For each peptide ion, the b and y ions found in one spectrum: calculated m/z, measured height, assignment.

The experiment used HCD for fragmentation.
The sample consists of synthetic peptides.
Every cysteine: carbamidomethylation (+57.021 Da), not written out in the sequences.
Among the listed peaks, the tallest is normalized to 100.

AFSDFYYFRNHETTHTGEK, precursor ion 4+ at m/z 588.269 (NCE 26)
1022.961   1 [y16²⁺]; 965.448   4 [y15²⁺]; 902.421   1 [y8]
891.913   8 [y14²⁺]; 810.382   7 [y13²⁺]; 773.379   4 [y7]
760.343   11 [y18³⁺]; 735.320   1 [b18³⁺]; 728.850   5 [y12²⁺]
711.320   100 [y17³⁺]; 682.310   11 [y16³⁺]; 672.331   1 [y6]
655.316   2 [y11²⁺]; 643.967   13 [y15³⁺]; 594.945   4 [y14³⁺]
577.265   1 [y10²⁺]; 571.283   1 [y5]; 540.590   1 [y13³⁺]
451.714   1 [y8²⁺]; 434.225   1 [y4]; 333.177   1 [y3]
306.145   2 [b3]; 286.145   1 [y5²⁺]; 276.155   1 [y2]
219.113   12 [b2]; 147.113   2 [y1]

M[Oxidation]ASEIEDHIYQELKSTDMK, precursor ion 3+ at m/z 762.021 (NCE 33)
1242.604   40 [y10]; 1079.540   13 [y9]; 1069.010   19 [y18²⁺]
1033.491   66 [y17²⁺]; 951.482   18 [y8]; 925.454   15 [y15²⁺]
746.877   13 [y12²⁺]; 709.355   45 [y6]; 581.260   37 [y5]
435.154   14 [b4]; 393.180   11 [y3]; 306.112   14 [b3]
278.153   100 [y2]; 219.080   88 [b2]; 147.113   87 [y1]

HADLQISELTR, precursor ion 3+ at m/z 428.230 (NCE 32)
718.409   30 [y6]; 678.357   4 [b6]; 605.325   100 [y5]
565.273   65 [b5]; 518.293   33 [y4]; 437.214   49 [b4]
389.251   46 [y3]; 324.130   31 [b3]; 283.140   3 [b5²⁺]
276.167   13 [y2]; 209.103   40 [b2]; 175.119   42 [y1]

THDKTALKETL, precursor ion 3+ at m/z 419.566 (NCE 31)
767.405   13 [b7]; 674.408   13 [y6]; 654.321   12 [b6]
603.371   17 [y5]; 583.283   8 [b5]; 563.299   7 [b10²⁺]
512.775   27 [b9²⁺]; 490.287   33 [y4]; 482.236   22 [b4]
354.141   31 [b3]; 292.145   7 [b5²⁺]; 239.114   100 [b2]
233.150   16 [y2]; 132.102   55 [y1]

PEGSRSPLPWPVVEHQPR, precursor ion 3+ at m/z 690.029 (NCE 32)
1244.653   6 [y10]; 1147.601   9 [y9]; 1107.558   27 [b10]
986.013   5 [y17²⁺]; 961.521   100 [y8]; 921.492   12 [y16²⁺]
921.479   12 [b9]; 864.469   23 [y7]; 824.426   65 [b8]
766.399   18 [b14²⁺]; 765.400   42 [y6]; 711.342   2 [b7]
666.332   25 [y5]; 652.343   5 [b12²⁺]; 622.830   5 [y10²⁺]
614.289   5 [b6]; 602.809   14 [b11²⁺]; 554.283   9 [b10²⁺]
537.289   24 [y4]; 527.257   4 [b5]; 481.264   44 [y8²⁺]
461.243   52 [b9²⁺]; 432.738   4 [y7²⁺]; 412.717   24 [b8²⁺]
400.230   7 [y3]; 383.204   7 [y6²⁺]; 356.175   3 [b7²⁺]
307.648   3 [b6²⁺]; 272.172   10 [y2]; 269.148   4 [y4²⁺]
227.103   8 [b2]; 175.119   21 [y1]

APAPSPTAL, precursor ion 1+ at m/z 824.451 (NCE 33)
753.414   13 [y8]; 693.357   11 [b8]; 656.361   12 [y7]
622.320   8 [b7]; 585.324   80 [y6]; 521.272   1 [b6]
488.271   14 [y5]; 424.219   21 [b5]; 401.239   100 [y4]
337.187   8 [b4]; 304.187   5 [y3]; 240.134   15 [b3]
203.139   3 [y2]; 169.097   20 [b2]; 132.102   1 [y1]

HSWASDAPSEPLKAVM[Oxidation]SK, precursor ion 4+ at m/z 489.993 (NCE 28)
1105.592   1 [y10]; 889.518   15 [y8]; 755.311   7 [b7]
738.374   2 [y14²⁺]; 694.858   8 [y13²⁺]; 684.274   49 [b6]
679.381   6 [y6]; 637.345   17 [y12²⁺]; 601.826   100 [y11²⁺]
553.300   19 [y10²⁺]; 551.286   6 [y5]; 482.215   17 [b4]
445.262   13 [y8²⁺]; 425.232   2 [y12³⁺]; 411.178   8 [b3]
401.553   34 [y11³⁺]; 340.194   2 [y6²⁺]; 340.192   2 [y9³⁺]
285.127   2 [b5²⁺]; 241.611   2 [b4²⁺]; 234.145   2 [y2]
225.098   10 [b2]; 147.113   8 [y1]

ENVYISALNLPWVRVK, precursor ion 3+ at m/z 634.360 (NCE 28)
1282.763   3 [y11]; 1195.731   1 [y10]; 1124.694   3 [y9]
1011.610   7 [y8]; 897.567   5 [y7]; 886.515   4 [y15²⁺]
829.493   26 [y14²⁺]; 784.483   42 [y6]; 779.959   96 [y13²⁺]
698.427   92 [y12²⁺]; 687.430   3 [y5]; 641.885   100 [y11²⁺]
619.309   2 [b5]; 598.369   12 [y10²⁺]; 562.851   6 [y9²⁺]
506.309   3 [y8²⁺]; 506.225   3 [b4]; 501.351   2 [y4]
449.287   1 [y7²⁺]; 402.282   5 [y3]; 392.745   7 [y6²⁺]
343.161   13 [b3]; 246.181   1 [y2]; 244.093   30 [b2]
147.113   2 [y1]

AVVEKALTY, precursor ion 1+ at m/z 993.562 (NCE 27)
823.456   6 [y7]; 812.488   51 [b8]; 724.388   9 [y6]
711.440   91 [b7]; 598.356   100 [b6]; 595.345   20 [y5]
527.319   21 [b5]; 399.224   27 [b4]; 270.181   17 [b3]
171.113   10 [b2]

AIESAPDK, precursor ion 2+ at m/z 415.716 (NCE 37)
646.304   23 [y6]; 517.262   20 [y5]; 430.230   20 [y4]
359.193   100 [y3]; 262.140   27 [y2]; 185.128   11 [b2]
147.113   32 [y1]

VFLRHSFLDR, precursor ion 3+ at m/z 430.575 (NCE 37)
887.489   1 [b7]; 774.389   28 [y6]; 653.388   1 [b5]
637.330   29 [y5]; 595.825   59 [y9²⁺]; 550.298   20 [y4]
522.291   49 [y8²⁺]; 516.329   6 [b4]; 465.749   8 [y7²⁺]
403.230   22 [y3]; 387.698   10 [y6²⁺]; 327.198   1 [b5²⁺]
290.146   9 [y2]; 247.144   5 [b2]; 175.119   100 [y1]

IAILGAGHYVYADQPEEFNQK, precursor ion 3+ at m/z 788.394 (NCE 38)
1630.738   2 [y13]; 1472.753   1 [b14]; 1467.675   2 [y12]
1368.607   5 [y11]; 1344.695   5 [b13]; 1229.668   2 [b12]
1205.543   3 [y10]; 1158.631   5 [b11]; 1134.506   3 [y9]
1019.479   2 [y8]; 995.567   14 [b10]; 896.499   20 [b9]
891.421   55 [y7]; 794.368   14 [y6]; 733.436   14 [b8]
665.325   22 [y5]; 596.377   2 [b7]; 536.283   29 [y4]
448.753   1 [b9²⁺]; 446.214   15 [y7²⁺]; 411.297   2 [b4]
389.214   31 [y3]; 298.213   44 [b3]; 275.171   11 [y2]
195.111   2 [y3²⁺]; 185.128   100 [b2]; 147.113   11 [y1]

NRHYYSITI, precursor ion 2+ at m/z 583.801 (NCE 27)
1035.501   13 [b8]; 934.453   93 [b7]; 896.451   1 [y7]
821.369   50 [b6]; 734.337   35 [b5]; 596.329   2 [y5]
571.274   23 [b4]; 518.254   54 [b8²⁺]; 467.730   35 [b7²⁺]
433.266   2 [y4]; 411.188   87 [b6²⁺]; 408.210   9 [b3]
367.672   19 [b5²⁺]; 346.234   2 [y3]; 286.140   5 [b4²⁺]
271.151   7 [b2]; 233.150   100 [y2]; 132.102   11 [y1]

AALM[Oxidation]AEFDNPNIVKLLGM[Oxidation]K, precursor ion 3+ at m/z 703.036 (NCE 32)
1128.681   52 [y10]; 926.471   86 [y16²⁺]; 852.953   100 [y15²⁺]
817.435   55 [y14²⁺]; 804.501   38 [y7]; 752.913   57 [y13²⁺]
705.433   37 [y6]; 679.379   26 [y12²⁺]; 621.866   49 [y11²⁺]
577.338   34 [y5]; 564.844   50 [y10²⁺]; 464.254   26 [y4]
403.201   43 [b4]; 351.170   36 [y3]; 256.166   83 [b3]
147.113   60 [y1]; 143.081   31 [b2]